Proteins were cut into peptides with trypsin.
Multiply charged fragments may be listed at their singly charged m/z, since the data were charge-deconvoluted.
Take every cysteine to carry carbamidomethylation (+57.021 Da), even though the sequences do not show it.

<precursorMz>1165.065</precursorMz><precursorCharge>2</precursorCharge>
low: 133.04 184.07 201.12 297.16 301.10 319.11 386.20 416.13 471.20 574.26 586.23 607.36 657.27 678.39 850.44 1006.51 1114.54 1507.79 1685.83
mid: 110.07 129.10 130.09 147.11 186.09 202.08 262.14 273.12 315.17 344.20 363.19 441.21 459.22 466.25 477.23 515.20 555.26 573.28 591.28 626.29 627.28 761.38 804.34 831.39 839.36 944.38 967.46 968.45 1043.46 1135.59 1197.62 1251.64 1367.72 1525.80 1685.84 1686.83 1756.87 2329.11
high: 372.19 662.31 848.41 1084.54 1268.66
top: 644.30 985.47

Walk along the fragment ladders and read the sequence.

For the precursor at m/z 1165.065 in charge state 2+, the neutral mass is 2328.115 Da.

y fragments, read from the C-terminus, starting with one water and one proton (19.018):
y1 147.11: +128.09 = K
y2 262.14: +115.03 = D
y3 363.19: +101.05 = T
y4 477.23: +114.04 = N
y5 591.28: +114.05 = N
y6 662.31: +71.03 = A
y7 761.38: +99.07 = V
y8 848.41: +87.03 = S
y9 985.47: +137.06 = H
y10 1084.54: +99.07 = V
y11 1197.62: +113.08 = L/I
y12 1268.66: +71.04 = A
y13 1367.72: +99.06 = V
y15 1525.80: +158.08 = a gap that may be A + S, or G + T (this step gives no order)
y16 1685.83: +160.03 = C(+57.02)
y17 1756.87: +71.04 = A
Difference between MH+ and the last y ion: 572.25 = a gap (residues unknown)

Starting from a proton (1.007), the b series reads from the N-terminus:
b(n) 372.19: +371.18 = a gap (residues unknown)
b(n) 459.22: +87.03 = S
b(n) 644.30: +185.08 = a gap that may be A + N, or G + Q (this step gives no order)
b(n) 804.34: +160.04 = C(+57.02)

Across the two ladders, b 459.22 to the complement of y 1756.87: 114.04 = N

Putting the steps together: [371.18 Da]SNAC[158.08 Da]VALVHSVANNTDK. This is not a full sequence. L is written for L/I.

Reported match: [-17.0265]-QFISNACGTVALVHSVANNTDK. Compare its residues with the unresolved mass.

The gap of 371.18 is [-17.0265]-QFI, calculated 371.185.
The gap of 158.08 is GT, calculated 158.069.
Peptide mass: 2328.117 Da (calculated).

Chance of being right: 99%
Fragment matches:
imm. H 110.07
y1-H2O 129.10
y1-NH3 130.09
imm. C(cam) 133.04
y1 147.11
int. SN-H2O 184.07
int. NA 186.09
int. IS 201.12
int. SN 202.08
y2 262.14
int. SNA 273.12
int. ISN-H2O 297.16
int. CGT-H2O 301.10
int. ISN 315.17
int. CGT 319.11
a3 344.20
y3 363.19
b3 372.19
int. ISNA 386.20
b4-H2O 441.21
b4 459.22
y4 477.23
b5-H2O 555.26
y5 591.28
b6-H2O 626.29
b6-NH3 627.28
b6 644.30
y6 662.31
y7 761.38
b7 804.34
y8-NH3 831.39
y8 848.41
b9-H2O 944.38
y9-H2O 967.46
y9-NH3 968.45
y9 985.47
b10-H2O 1043.46
y10 1084.54
y11 1197.62
y12-NH3 1251.64
y12 1268.66
y13 1367.72
y15-H2O 1507.79
y15 1525.80
y16 1685.83
y16 iso1 1686.83
y17 1756.87
prec 2329.11